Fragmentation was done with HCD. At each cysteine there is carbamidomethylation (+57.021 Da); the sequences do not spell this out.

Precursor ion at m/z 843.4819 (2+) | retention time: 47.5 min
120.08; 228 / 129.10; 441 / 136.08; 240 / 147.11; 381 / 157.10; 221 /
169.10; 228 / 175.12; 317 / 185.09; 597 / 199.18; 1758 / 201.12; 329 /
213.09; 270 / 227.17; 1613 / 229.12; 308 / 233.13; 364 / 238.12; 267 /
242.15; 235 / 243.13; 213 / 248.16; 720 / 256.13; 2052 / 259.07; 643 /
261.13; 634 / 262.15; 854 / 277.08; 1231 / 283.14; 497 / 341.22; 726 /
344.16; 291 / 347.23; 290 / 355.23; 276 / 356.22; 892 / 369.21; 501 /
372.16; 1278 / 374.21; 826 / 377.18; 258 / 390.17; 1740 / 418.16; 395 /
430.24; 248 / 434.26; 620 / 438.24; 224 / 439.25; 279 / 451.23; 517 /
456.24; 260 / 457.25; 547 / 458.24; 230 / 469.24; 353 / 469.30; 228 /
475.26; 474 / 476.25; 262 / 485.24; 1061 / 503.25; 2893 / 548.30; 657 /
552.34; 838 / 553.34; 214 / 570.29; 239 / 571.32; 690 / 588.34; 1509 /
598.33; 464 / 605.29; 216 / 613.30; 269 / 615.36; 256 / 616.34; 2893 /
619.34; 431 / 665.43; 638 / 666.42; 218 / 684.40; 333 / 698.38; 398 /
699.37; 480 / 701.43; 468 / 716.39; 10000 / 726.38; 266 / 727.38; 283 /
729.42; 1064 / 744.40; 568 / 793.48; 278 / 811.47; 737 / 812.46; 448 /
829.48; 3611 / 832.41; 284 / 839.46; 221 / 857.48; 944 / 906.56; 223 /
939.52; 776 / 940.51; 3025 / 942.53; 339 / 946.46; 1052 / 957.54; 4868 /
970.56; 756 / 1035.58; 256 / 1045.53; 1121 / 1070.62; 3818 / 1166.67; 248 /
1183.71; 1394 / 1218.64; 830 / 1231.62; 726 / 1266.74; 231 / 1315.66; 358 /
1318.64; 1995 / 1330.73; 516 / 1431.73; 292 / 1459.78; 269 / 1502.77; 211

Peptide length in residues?
The peptide has 15 residues.

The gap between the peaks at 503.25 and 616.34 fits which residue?
The spacing comes out at 113.09. That corresponds to leucine or isoleucine (L/I), residue mass 113.08.

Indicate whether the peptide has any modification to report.
Yes, as follows: oxidation on M4.

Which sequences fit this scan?
#1 LLEM(+15.99)LIQLPANSVTK [very high, 99%]

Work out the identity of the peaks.
147.11 -> y1, 248.16 -> y2, 347.23 -> y3, 434.26 -> y4, 548.30 -> y5, 619.34 -> y6, 716.39 -> y7, 829.48 -> y8, 957.54 -> y9, 1070.62 -> y10, 1183.71 -> y11, 1330.73 -> y12, 1459.78 -> y13, 227.17 -> b2, 356.22 -> b3, 503.25 -> b4, 616.34 -> b5, 729.42 -> b6, 857.48 -> b7, 970.56 -> b8, 129.10 -> y1-H2O, 698.38 -> y7-H2O, 699.37 -> y7-NH3, 939.52 -> y9-H2O, 940.51 -> y9-NH3, 1166.67 -> y11-NH3, 1266.74 -> y12-CH4SO, 439.25 -> b4-CH4SO, 485.24 -> b4-H2O, 552.34 -> b5-CH4SO, 598.33 -> b5-H2O, 793.48 -> b7-CH4SO, 839.46 -> b7-H2O, 906.56 -> b8-CH4SO, 199.18 -> a2, 475.26 -> a4, 588.34 -> a5, 701.43 -> a6, 811.47 -> precursor-CH4SO^2, 169.10 -> int. PA, 201.12 -> int. VT, 233.13 -> int. M(+15.99)L-CO, 242.15 -> int. IQ, 243.13 -> int. LE, 259.07 -> int. EM(+15.99)-H2O, 261.13 -> int. M(+15.99)L, 277.08 -> int. EM(+15.99), 283.14 -> int. PAN, 355.23 -> int. LIQ, 372.16 -> int. LEM(+15.99)-H2O, 374.21 -> int. M(+15.99)LI, 390.17 -> int. LEM(+15.99), 469.24 -> int. PANSV, 570.29 -> int. PANSVT